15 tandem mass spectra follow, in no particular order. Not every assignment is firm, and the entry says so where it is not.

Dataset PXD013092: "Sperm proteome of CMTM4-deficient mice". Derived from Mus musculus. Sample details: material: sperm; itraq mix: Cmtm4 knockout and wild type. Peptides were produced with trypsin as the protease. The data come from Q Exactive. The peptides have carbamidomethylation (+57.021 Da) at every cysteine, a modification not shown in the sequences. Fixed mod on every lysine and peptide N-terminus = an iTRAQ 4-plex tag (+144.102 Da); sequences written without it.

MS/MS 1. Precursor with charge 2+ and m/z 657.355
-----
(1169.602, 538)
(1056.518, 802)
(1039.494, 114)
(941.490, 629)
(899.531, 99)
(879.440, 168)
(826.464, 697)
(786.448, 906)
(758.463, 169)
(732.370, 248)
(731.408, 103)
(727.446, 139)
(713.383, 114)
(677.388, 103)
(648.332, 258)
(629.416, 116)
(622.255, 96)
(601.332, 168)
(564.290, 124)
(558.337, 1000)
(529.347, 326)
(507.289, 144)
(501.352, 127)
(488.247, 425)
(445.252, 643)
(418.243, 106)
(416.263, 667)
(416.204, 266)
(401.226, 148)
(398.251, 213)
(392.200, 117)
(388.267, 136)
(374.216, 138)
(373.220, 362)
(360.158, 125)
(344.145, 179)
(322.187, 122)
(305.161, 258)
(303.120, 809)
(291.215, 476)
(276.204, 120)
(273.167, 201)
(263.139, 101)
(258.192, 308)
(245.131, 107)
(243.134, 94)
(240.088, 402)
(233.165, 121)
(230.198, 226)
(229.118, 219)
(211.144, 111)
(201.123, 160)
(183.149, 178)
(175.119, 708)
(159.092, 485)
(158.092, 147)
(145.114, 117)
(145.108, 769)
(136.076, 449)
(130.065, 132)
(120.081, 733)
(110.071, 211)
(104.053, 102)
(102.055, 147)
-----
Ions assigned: y1 +R 175.12; y2 +F 322.19; y5 +MFL 713.38; y6 +I 826.46; y7 +D 941.49; y8 +N[Deamidated] 1056.52; b1 +I 258.19; b2 +N[Deamidated] 373.22; b3 +D 488.25; b4 +I 601.33; b5 +M 732.37; b6 +F 879.44; y1-NH3 158.09; y2-NH3 305.16; y3-NH3 418.24; y8-NH3 1039.49; a1 230.20; int. N[Deamidated]DI 344.15; int. DIM 360.16; int. IMF 392.20; imm M 104.05; imm F 120.08; whole tag 145.11
Peptide: IN[Deamidated]DIMFLFR
ID confidence: 99%
Modified residues: deamidation on N2 | Matched intensity: 41% | Protein: WD repeat-containing protein 64 (Wdr64, Q9D565) | Observed mass: 1312.695 Da

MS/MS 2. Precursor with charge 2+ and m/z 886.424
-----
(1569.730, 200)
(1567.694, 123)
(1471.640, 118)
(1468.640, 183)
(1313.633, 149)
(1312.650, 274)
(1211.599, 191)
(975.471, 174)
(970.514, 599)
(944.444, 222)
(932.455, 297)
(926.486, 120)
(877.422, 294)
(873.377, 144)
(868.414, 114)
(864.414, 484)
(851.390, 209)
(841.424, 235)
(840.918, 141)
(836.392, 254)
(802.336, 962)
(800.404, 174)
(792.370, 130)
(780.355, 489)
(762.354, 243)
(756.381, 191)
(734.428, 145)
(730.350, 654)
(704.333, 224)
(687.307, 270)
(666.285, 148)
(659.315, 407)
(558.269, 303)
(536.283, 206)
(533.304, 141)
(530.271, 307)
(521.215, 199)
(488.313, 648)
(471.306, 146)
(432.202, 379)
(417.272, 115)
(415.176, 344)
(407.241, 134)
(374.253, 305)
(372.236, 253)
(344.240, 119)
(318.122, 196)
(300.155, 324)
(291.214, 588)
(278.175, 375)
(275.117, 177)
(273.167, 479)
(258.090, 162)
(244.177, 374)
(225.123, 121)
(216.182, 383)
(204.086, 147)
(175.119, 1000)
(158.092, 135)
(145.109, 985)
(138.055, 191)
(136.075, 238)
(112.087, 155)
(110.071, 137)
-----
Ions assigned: y1 +R 175.12; y3 +PC 432.20; y7 800.40; y9 +AV 970.51; b1 +V 244.18; b2 +Y 407.24; b3 +E[Cation:Na] 558.27; b4 +E 687.31; b5 +D 802.34; b6 +A 873.38; y1-NH3 158.09; y2-NH3 318.12; y3-NH3 415.18; a1 216.18; a3 530.27; a4 659.32; p-H2O++ 877.42; imm R-NH3 112.09; imm Y 136.08; whole tag 145.11
Peptide: VYEEDAVPGLTPCR and a sodium ion in place of a proton (+21.982 Da), position not fixed by the fragments
ID confidence: 90%
Protein: Cytochrome b-c1 complex subunit 1, mitochondrial (Uqcrc1, Q9CZ13) | Observed mass: 1770.833 Da

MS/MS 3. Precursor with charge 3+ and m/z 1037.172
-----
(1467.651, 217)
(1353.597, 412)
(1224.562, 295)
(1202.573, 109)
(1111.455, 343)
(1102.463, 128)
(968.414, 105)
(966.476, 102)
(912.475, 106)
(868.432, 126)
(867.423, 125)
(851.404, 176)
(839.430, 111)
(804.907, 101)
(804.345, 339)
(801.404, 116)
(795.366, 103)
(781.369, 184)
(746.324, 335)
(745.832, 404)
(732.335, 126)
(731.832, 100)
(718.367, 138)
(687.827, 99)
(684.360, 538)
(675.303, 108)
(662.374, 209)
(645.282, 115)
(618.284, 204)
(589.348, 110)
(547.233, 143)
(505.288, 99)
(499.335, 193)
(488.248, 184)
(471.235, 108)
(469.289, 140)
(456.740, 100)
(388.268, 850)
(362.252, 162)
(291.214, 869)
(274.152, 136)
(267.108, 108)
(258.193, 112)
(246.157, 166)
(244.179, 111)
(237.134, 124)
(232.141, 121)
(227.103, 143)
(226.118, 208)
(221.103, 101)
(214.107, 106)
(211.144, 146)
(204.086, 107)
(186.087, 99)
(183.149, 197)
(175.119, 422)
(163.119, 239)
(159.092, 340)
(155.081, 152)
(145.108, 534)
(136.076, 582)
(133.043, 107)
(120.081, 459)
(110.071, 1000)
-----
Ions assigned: y1 +K 291.21; y2 +P 388.27; y6 851.40; b5 684.36; b7 +LD 912.48; b7++ 456.74; b10++ +CCG 645.28; int. AGP 226.12; imm H 110.07; imm F 120.08; imm C(cam) 133.04; whole tag 145.11
Peptide: AIHM[Oxidation]ALDCCGIAGPLEQFISDTCPK selected as M+1
ID confidence: 45%
Lower-ranked matches: none of these [55%]
Observed mass: 3108.494 Da (M+1 peak)

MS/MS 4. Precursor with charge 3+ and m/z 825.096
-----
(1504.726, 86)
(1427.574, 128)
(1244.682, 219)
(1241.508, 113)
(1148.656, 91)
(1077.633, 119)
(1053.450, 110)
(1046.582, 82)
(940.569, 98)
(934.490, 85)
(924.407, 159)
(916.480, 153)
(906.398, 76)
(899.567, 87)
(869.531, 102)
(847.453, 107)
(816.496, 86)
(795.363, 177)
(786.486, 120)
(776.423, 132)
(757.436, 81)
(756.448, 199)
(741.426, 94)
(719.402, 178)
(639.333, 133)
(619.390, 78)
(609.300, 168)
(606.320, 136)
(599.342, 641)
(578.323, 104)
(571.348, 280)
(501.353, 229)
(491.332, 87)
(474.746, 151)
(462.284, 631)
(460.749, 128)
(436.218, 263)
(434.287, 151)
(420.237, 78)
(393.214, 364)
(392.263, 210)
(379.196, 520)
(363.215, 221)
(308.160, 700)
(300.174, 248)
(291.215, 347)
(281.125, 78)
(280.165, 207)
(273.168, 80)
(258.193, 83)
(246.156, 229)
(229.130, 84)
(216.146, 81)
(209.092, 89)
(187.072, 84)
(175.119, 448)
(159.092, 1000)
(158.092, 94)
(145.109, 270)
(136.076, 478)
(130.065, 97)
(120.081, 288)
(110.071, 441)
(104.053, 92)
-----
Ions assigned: y1 +R 175.12; y7 816.50; y9 +TE 1046.58; y11 +PT 1244.68; b1 +Q 273.17; b2 +F 420.24; b3 +W 606.32; b4 +L 719.40; b5 +G 776.42; b6 +A 847.45; b7 +S 934.49; y1-NH3 158.09; b7-H2O 916.48; a3 578.32; imm M 104.05; imm F 120.08; imm Y 136.08; imm W 159.09; whole tag 145.11
Peptide: QFWLGASMYPTTESQLVLTR selected as M+1
ID confidence: 99%
Modified residues: only the fixed ones | Matched intensity: 32% | Protein: Cilia- and flagella-associated protein HOATZ (Hoatz, Q80Y73) | Observed mass: 2472.266 Da (M+1 peak)

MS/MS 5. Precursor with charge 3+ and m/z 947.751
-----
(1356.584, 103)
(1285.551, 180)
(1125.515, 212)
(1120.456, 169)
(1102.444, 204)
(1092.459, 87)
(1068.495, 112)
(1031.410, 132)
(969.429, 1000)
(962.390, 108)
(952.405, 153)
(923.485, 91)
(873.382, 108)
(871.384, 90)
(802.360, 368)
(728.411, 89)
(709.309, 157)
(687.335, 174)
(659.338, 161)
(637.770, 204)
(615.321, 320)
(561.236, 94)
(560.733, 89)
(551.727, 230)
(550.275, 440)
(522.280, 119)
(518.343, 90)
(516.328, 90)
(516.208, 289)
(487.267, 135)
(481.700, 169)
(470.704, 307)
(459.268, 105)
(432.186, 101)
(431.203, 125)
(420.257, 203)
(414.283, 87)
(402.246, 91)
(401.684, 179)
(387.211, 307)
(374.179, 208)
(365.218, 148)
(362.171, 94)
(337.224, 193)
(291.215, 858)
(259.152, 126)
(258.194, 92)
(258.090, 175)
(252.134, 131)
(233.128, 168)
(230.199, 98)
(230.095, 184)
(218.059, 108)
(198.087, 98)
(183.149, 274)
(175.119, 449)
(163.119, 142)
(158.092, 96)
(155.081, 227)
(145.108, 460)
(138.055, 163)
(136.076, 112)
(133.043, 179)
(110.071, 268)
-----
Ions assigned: y1 +R 175.12; y5 709.31; y7 +PY 969.43; y8 +V 1068.50; y9 +G 1125.52; y10 +C 1285.55; y11 +A 1356.58; b1 +N 259.15; b2 +Q 387.21; b3 +Y 550.28; b4 +H 687.34; b5 +D 802.36; b5++ 401.68; b6 +C 962.39; b6++ 481.70; b8 +SA 1120.46; b8++ 560.73; b10++ +PG 637.77; y1-NH3 158.09; y3-NH3 431.20; y7-NH3 952.41; b7-H2O 1031.41; b7-H2O++ 516.21; b8-H2O 1102.44; b8-H2O++ 551.73; a3 522.28; a4 659.34; a8 1092.46; int. PG 155.08; int. CG 218.06; int. PGP 252.13; int. PYT 362.17; int. PGPL 365.22; imm H 110.07; imm C(cam) 133.04; imm Y 136.08; whole tag 145.11; b8++ 13C 561.24
Peptide: NQYHDCSAPGPLACGVPYTCCIR selected as M+1
ID confidence: 99%
Modified residues: only the fixed ones | Matched intensity: 64% | Protein: Tetraspanin-15 (Tspan15, F7BWT7) | Observed mass: 2840.231 Da (M+1 peak)

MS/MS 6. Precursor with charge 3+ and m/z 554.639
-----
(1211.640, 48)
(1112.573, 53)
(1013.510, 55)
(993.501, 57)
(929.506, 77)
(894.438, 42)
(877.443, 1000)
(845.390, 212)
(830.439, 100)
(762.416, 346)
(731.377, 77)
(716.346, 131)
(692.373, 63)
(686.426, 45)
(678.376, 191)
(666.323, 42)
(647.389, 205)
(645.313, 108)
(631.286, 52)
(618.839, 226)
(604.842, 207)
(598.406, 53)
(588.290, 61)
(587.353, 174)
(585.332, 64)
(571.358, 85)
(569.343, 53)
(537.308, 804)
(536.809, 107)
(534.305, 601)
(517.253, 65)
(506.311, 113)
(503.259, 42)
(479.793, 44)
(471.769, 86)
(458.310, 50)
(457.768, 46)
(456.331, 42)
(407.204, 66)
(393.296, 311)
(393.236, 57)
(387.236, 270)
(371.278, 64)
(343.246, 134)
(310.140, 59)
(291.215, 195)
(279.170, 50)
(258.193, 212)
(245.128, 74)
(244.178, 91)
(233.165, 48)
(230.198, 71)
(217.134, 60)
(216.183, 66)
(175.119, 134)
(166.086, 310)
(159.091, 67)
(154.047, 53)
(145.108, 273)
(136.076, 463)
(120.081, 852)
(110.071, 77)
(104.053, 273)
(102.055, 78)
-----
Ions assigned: y1 +F 166.09; y2 +L 279.17; b1 +V 244.18; b2 +V 343.25; b3 +L 456.33; b4 +D 571.36; b6++ +DK 479.79; b7++ +D 537.31; b8++ +Y 618.84; b9++ +F 692.37; a1 216.18; int. DDK 503.26; int. DKDY 666.32; imm F 120.08; imm Y 136.08; whole tag 145.11
Peptide: VVLDDKDYFLF
ID confidence: 99%
Modified residues: only the fixed ones | Matched intensity: 35% | Observed mass: 1660.895 Da

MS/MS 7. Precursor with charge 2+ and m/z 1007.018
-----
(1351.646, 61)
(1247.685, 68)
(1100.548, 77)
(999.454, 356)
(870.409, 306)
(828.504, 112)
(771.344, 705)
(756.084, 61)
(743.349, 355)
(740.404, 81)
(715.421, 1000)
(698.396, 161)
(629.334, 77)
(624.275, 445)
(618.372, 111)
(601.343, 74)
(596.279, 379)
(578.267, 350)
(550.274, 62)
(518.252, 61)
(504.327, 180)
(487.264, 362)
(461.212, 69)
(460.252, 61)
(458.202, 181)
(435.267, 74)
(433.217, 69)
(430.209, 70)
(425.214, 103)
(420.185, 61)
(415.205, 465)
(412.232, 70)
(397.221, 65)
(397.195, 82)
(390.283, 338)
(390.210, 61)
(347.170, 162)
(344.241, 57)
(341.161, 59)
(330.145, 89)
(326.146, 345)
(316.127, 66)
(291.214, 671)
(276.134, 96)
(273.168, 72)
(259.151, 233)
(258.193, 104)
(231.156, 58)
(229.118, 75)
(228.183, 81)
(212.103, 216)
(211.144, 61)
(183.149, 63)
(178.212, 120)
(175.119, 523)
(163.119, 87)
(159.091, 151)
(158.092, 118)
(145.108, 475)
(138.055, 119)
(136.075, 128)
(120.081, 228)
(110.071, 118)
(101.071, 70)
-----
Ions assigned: none
Peptide: no confident match
Observed mass: 2012.021 Da

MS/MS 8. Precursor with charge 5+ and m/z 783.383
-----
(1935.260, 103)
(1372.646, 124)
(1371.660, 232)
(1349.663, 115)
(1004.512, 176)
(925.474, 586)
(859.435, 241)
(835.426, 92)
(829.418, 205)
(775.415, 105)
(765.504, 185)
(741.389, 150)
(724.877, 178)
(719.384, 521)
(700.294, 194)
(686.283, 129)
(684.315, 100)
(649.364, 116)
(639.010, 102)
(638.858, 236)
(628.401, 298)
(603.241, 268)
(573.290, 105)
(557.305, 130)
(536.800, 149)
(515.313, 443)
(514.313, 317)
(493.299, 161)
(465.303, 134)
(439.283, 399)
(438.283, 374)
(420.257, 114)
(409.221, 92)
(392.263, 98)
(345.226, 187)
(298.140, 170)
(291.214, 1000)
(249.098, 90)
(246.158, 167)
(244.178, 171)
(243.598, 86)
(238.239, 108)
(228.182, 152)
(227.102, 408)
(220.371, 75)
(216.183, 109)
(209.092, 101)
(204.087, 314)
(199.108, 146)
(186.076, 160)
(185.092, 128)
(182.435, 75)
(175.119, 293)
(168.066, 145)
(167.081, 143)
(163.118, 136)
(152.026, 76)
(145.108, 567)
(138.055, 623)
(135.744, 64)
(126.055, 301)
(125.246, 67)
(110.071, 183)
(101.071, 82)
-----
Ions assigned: y1 +K 291.21; y2 +E 420.26; y4 +TQ 649.36; y7 +PEE 1004.51; y8++ +K 638.86; y10++ +GD 724.88; y13++ +PGD 859.44; y13+++ 573.29; y24++ 1372.65; b1 +V 244.18; b7++ 536.80; b14++ 835.43; a1 216.18; int. PAE 298.14; int. PQESKD 829.42; imm Q 101.07
Peptide: VPQESKDPAEGN[Deamidated]GAQPEATPGDGDKPEETQEK
ID confidence: 90%
Modified residues: deamidation on N12 | Matched intensity: 25% | Protein: Neutral alpha-glucosidase AB (Ganab, Q8BHN3) | Observed mass: 3911.879 Da

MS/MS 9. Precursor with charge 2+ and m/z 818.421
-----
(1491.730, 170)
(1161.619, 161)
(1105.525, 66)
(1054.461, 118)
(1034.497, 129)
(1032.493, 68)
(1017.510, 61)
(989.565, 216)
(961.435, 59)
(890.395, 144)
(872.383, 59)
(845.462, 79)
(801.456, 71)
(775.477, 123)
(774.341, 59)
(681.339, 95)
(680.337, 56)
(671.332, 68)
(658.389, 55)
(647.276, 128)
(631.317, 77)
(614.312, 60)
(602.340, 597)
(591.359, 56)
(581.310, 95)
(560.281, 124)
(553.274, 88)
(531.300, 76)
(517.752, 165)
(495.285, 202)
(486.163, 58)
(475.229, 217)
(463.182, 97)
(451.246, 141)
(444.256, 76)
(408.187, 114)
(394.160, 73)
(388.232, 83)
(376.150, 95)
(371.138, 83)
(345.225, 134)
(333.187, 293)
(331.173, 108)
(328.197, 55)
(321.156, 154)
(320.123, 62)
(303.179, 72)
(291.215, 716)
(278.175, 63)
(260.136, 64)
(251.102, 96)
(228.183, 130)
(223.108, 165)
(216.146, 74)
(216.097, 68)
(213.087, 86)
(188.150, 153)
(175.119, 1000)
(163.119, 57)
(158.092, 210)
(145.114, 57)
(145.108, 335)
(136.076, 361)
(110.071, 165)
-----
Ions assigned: y1 +R 175.12; y3 +AV 345.23; y4 +W 531.30; y5 +A 602.34; y7 +KD 989.57; y7++ 495.29; y9 +GD 1161.62; y9++ 581.31; b1 +A 216.15; b2 +S 303.18; b4 +GD 475.23; b6 +GD 647.28; b8 +KD 1034.50; b8++ 517.75; b9 +A 1105.53; b9++ 553.27; y1-NH3 158.09; y3-NH3 328.20; a1 188.15; int. DK 388.23; int. DGDK 560.28; whole tag 145.11
Peptide: ASGDGDKDAWAVR
ID confidence: 99%
Modified residues: only the fixed ones | Matched intensity: 47% | Protein: Aspartate aminotransferase, mitochondrial (Got2, P05202) | Observed mass: 1634.827 Da

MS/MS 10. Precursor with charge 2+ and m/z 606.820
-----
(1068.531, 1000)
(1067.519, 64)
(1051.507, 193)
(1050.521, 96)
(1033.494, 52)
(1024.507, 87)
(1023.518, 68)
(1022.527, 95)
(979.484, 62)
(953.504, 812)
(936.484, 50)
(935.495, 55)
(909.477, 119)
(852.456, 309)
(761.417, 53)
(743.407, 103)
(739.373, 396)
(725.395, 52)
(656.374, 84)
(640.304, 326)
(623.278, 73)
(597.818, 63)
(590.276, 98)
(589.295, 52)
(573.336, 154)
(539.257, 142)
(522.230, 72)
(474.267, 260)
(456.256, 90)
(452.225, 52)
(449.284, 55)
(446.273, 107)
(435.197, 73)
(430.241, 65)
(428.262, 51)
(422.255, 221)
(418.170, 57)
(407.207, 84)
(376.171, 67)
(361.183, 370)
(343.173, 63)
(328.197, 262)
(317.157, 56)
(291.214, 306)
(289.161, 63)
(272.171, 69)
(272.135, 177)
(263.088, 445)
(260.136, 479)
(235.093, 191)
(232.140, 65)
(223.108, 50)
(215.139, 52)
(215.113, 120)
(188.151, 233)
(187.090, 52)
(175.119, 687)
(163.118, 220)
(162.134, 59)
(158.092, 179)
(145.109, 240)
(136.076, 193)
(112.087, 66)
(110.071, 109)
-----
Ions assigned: y1 +R 175.12; y2 +N 289.16; y3 +Y 452.23; y4 +S 539.26; y5 +T 640.30; y6 +V 739.37; y7 +I 852.46; y8 +T 953.50; b1 +N[Deamidated] 260.14; b2 +T 361.18; b3 +I 474.27; b4 +V 573.34; b6 +TS 761.42; y1-NH3 158.09; y2-NH3 272.14; y3-NH3 435.20; y4-NH3 522.23; y5-NH3 623.28; y8-H2O 935.50; y8-NH3 936.48; b2-H2O 343.17; b3-H2O 456.26; b5-H2O 656.37; b6-H2O 743.41; a1 232.14; a3 446.27; p-H2O++ 597.82; int. TI 215.14; imm R-NH3 112.09; imm Y 136.08; whole tag 145.11
Peptide: N[Deamidated]TIVTSYNR
ID confidence: 99%
Modified residues: deamidation on N1 | Matched intensity: 55% | Protein: Aconitate hydratase, mitochondrial (Aco2, Q99KI0) | Observed mass: 1211.625 Da

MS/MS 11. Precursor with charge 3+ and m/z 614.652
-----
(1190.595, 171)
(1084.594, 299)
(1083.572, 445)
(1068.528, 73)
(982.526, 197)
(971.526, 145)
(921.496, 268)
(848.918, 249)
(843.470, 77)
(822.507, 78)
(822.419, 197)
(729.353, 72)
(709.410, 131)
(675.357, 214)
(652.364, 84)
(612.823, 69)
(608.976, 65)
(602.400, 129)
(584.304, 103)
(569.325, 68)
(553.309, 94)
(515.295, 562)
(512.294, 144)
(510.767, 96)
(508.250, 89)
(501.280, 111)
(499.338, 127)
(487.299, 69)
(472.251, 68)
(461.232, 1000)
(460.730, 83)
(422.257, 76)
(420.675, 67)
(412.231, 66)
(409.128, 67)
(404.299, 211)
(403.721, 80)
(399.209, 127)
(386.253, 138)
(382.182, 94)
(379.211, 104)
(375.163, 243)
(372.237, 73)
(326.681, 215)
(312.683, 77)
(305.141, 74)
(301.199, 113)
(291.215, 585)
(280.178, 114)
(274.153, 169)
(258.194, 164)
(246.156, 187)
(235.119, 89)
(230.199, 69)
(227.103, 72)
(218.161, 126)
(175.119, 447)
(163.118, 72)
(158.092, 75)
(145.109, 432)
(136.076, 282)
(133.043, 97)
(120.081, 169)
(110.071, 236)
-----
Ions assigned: y1 +K 291.22; y2 +M 422.26; y3 +F 569.33; y4 +C 729.35; y7 +PEI 1068.53; y8++ +R 612.82; b1 +T 246.16; a1 218.16; imm F 120.08; imm C(cam) 133.04; whole tag 145.11
Peptide: TQQDRPEICFMK selected as M+1
ID confidence: 80%
Lower-ranked matches: none of these [20%]
Observed mass: 1840.934 Da (M+1 peak)

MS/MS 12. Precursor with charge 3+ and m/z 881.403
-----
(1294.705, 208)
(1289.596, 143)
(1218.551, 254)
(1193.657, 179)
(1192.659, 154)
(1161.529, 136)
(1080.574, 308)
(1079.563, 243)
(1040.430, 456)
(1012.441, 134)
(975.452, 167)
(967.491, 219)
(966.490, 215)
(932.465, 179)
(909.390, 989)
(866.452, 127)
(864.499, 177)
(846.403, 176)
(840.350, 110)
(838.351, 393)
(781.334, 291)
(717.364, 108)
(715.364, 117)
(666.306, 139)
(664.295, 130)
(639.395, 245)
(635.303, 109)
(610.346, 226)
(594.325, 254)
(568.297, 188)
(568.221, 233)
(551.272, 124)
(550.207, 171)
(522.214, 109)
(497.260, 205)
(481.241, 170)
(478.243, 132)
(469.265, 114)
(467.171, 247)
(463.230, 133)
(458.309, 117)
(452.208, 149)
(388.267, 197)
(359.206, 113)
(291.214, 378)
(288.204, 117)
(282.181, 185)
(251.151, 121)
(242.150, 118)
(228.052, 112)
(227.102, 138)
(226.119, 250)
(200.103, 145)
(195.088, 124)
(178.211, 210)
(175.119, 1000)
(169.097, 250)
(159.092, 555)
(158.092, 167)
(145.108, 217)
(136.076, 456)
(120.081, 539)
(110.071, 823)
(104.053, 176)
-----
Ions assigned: y1 +R 175.12; y5 568.30; y6 +F 715.36; y7 +M 846.40; y8 +E 975.45; y9 +W 1161.53; y10 +G 1218.55; y11 +A 1289.60; b2 +FC 452.21; b3 +V 551.27; b4 +D 666.31; b5 +N[Deamidated] 781.33; b6 +G 838.35; b7 +A 909.39; b8 +M 1040.43; y1-NH3 158.09; a8 1012.44; int. GH 195.09; int. AQ 200.10; imm M 104.05; imm H 110.07; imm F 120.08; imm W 159.09; whole tag 145.11
Peptide: FCVDN[Deamidated]GAMIAQAGWEMFQAGHR selected as M+1
ID confidence: 90%
Modified residues: deamidation on N5 | Matched intensity: 50% | Protein: tRNA N6-adenosine threonylcarbamoyltransferase (Osgep, Q8BWU5) | Observed mass: 2641.187 Da (M+1 peak)

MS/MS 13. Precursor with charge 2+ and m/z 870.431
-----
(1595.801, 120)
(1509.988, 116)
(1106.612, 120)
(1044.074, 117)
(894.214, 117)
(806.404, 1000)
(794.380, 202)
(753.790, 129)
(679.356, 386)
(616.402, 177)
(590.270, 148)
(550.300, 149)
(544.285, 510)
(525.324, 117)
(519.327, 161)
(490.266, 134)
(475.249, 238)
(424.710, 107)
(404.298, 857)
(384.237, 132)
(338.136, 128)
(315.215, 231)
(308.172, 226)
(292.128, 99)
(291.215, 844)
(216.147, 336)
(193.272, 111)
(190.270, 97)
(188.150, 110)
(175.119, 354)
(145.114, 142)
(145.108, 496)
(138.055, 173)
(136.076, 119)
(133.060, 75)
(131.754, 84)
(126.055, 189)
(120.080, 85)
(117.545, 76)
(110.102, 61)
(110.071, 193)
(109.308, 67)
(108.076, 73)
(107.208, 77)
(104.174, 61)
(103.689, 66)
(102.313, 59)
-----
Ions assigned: y1 +K 291.22; y2 +L 404.30; y3 +D 519.33; y4 +C 679.36; y5 +D 794.38; b1 +A 216.15; b2 +V 315.22; b3 +C 475.25; b4 +N[Deamidated] 590.27; a1 188.15; whole tag 145.11
Peptide: AVCN[Deamidated]GSLVDCDLK
ID confidence: 90%
Modified residues: deamidation on N4 | Matched intensity: 41% | Protein: Inactive ribonuclease-like protein 10 (Rnase10, E9QPU5) | Observed mass: 1738.847 Da

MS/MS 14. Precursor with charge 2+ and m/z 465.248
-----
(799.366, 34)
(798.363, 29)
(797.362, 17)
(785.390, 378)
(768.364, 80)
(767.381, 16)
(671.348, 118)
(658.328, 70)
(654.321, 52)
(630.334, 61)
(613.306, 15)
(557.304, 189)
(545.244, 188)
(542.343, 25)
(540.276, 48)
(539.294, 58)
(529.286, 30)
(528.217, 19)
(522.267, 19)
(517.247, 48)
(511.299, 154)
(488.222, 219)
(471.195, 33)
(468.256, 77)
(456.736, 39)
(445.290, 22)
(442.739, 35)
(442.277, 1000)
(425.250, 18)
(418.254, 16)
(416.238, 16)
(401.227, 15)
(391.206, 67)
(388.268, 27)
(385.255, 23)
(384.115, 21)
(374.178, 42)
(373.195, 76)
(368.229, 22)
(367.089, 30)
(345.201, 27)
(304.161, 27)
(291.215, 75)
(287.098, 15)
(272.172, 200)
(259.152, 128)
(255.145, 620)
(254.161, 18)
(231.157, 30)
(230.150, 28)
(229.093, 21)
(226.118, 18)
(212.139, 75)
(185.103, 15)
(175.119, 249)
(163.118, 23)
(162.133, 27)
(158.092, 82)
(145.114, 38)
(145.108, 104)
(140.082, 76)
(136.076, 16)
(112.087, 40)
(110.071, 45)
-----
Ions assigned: y1 +R 175.12; y2 +P 272.17; y3 +L 385.26; y4 +G 442.28; y5 +N[Deamidated] 557.30; y6 +N 671.35; b1 +N 259.15; b2 +N 373.20; b3 +N[Deamidated] 488.22; b4 +G 545.24; b5 +L 658.33; y1-NH3 158.09; y2-H2O 254.16; y2-NH3 255.15; y3-NH3 368.23; y4-NH3 425.25; y5-NH3 540.28; y6-NH3 654.32; b3-NH3 471.20; b4-NH3 528.22; a1 231.16; a2 345.20; a4 517.25; a5 630.33; p-NH3++ 456.74; int. NN[Deamidated]G 287.10; imm R-NH3 112.09; whole tag 145.11
Peptide: NNN[Deamidated]GLPR
ID confidence: 99%
Modified residues: deamidation on N3 | Matched intensity: 69% | Protein: Broad substrate specificity ATP-binding cassette transporter ABCG2 (Abcg2, Q7TMS5) | Observed mass: 928.481 Da

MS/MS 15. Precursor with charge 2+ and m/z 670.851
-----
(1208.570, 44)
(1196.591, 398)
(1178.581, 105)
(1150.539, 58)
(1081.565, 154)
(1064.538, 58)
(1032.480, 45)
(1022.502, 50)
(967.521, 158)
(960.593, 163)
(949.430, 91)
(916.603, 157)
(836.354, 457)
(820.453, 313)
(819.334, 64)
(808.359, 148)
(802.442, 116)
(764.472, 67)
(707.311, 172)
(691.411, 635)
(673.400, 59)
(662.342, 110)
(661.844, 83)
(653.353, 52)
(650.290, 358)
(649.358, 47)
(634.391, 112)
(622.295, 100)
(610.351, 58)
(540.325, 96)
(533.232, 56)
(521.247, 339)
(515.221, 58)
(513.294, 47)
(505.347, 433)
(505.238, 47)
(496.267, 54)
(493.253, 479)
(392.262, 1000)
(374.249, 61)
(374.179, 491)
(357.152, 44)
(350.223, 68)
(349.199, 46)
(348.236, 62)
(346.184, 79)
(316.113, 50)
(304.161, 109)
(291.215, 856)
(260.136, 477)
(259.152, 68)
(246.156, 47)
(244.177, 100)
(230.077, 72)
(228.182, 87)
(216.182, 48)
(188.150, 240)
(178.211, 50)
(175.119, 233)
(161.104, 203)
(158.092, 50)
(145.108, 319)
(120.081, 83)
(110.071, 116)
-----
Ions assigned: y1 +K 291.22; y2 +T 392.26; y3 +I 505.35; y4 +E 634.39; y5 +G 691.41; y6 +E 820.45; y7 +F 967.52; y8 +N 1081.57; b1 +N[Deamidated] 260.14; b2 +N 374.18; b3 +F 521.25; b4 +E 650.29; b5 +G 707.31; b6 +E 836.35; b7 +I 949.43; y2-H2O 374.25; y5-H2O 673.40; y6-H2O 802.44; y8-NH3 1064.54; b2-NH3 357.15; b6-NH3 819.33; b8-H2O 1032.48; a2 346.18; a3 493.25; a4 622.30; a6 808.36; p-H2O++ 661.84; p-NH3++ 662.34; int. EGE 316.11; imm F 120.08; whole tag 145.11
Peptide: N[Deamidated]NFEGEITK
ID confidence: 98%
Modified residues: deamidation on N1 | Matched intensity: 72% | Protein: Protein disulfide-isomerase (P4hb, P09103) | Observed mass: 1339.687 Da